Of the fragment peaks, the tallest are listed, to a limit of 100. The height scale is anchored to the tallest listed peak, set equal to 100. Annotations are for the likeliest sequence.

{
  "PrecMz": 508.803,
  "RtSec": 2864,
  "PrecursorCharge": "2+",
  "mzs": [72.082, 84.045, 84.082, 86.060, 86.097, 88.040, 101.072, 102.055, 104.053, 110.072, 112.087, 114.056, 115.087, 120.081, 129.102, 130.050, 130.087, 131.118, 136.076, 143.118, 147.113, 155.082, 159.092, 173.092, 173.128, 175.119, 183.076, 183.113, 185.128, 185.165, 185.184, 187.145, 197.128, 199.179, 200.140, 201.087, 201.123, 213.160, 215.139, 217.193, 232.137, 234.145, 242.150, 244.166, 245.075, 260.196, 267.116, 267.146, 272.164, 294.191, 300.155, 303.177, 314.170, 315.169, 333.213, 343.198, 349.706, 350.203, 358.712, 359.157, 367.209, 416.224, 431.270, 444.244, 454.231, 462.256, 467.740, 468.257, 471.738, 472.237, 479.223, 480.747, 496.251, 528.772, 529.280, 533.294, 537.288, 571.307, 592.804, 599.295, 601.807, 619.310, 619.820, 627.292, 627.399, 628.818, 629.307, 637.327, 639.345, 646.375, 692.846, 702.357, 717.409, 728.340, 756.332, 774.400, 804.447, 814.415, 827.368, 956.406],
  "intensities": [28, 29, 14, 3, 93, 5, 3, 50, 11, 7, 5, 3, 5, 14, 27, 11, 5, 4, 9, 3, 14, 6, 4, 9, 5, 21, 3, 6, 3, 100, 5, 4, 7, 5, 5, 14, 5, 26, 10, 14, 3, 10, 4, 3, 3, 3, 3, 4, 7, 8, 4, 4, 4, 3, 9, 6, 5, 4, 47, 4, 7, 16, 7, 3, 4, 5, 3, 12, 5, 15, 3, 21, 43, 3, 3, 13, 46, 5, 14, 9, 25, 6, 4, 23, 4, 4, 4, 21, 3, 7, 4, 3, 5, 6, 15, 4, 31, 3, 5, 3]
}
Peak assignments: 72.082 (imm. V) | 84.045 (imm. E-H2O) | 84.082 (imm. K-NH3) | 86.097 (imm. L/I) | 102.055 (imm. E) | 129.102 (y1-H2O) | 130.087 (y1-NH3) | 147.113 (y1) | 185.165 (a2) | 213.160 (b2) | 234.145 (y2) | 300.155 (int AEV) | 314.170 (int LAE) | 333.213 (y3) | 343.198 (int SALA) | 350.203 (y7-H2O++) | 444.244 (y4-H2O) | 462.256 (y4) | 533.294 (y5) | 646.375 (y6) | 717.409 (y7) | 804.447 (y8)
Leading candidate: VISALAEVSK
Confidence in the match: 99%
Mods: none; Formula: C45H81N11O15; Theoretical neutral mass: 1015.5914 Da; Matched intensity: 43%; Bonds covered: 8 of 9; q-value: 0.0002; Measured neutral mass: 1015.591 Da; Order taken from the database: V1-I2

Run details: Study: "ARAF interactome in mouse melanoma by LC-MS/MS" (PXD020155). The sample was prepared from Mus musculus. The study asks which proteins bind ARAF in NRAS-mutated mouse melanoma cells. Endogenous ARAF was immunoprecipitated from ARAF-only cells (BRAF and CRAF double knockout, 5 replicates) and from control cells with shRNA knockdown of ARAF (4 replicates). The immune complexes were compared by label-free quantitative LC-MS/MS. Cleavage enzyme: trypsin. Recorded with HCD fragmentation (instrument: Q Exactive HF-X).